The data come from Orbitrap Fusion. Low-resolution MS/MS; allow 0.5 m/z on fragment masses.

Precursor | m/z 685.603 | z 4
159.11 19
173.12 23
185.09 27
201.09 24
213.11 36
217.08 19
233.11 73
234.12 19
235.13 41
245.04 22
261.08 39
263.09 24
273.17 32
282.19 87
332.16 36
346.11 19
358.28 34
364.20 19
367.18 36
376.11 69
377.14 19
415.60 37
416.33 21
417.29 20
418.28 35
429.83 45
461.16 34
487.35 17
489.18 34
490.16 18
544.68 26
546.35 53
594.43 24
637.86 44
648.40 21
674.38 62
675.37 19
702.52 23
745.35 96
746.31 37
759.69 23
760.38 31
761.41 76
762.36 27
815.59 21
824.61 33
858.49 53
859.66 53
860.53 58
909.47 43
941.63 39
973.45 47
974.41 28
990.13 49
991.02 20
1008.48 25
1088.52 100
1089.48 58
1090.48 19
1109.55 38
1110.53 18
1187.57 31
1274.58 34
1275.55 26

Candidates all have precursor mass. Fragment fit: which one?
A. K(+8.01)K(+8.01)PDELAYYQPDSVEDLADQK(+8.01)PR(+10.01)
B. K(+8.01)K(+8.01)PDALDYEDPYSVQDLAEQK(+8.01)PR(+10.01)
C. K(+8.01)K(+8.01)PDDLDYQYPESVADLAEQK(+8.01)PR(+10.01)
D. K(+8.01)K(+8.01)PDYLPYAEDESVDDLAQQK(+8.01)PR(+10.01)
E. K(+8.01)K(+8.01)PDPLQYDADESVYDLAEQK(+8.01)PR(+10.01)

The answer is D, K(+8.01)K(+8.01)PDYLPYAEDESVDDLAQQK(+8.01)PR(+10.01). b and y ions matched to peaks: 15 for A, 11 for B, 14 for C, 27 for D and 11 for E.

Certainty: 0.99
Fragment ions: 185.09 -> y1, 273.17 -> b2, 282.19 -> y2, 418.28 -> y3, 429.83 -> b7²⁺ or y7²⁺, 487.35 -> y8²⁺, 546.35 -> y4, 594.43 -> y10²⁺, 637.86 -> y11²⁺, 648.40 -> b5, 674.38 -> y5, 675.37 -> y5 isotope, 702.52 -> y12²⁺, 745.35 -> y6, 746.31 -> y6 isotope, 759.69 -> y13²⁺, 761.41 -> b6, 762.36 -> b6 isotope, 815.59 -> y14-H2O²⁺, 824.61 -> y14²⁺, 858.49 -> y7 or b7, 941.63 -> y16²⁺ or b16²⁺, 973.45 -> y8, 974.41 -> y8 isotope, 990.13 -> y17²⁺, 1088.52 -> y9, 1089.48 -> y9 isotope, 1187.57 -> y10, 1274.58 -> y11, 1275.55 -> y11 isotope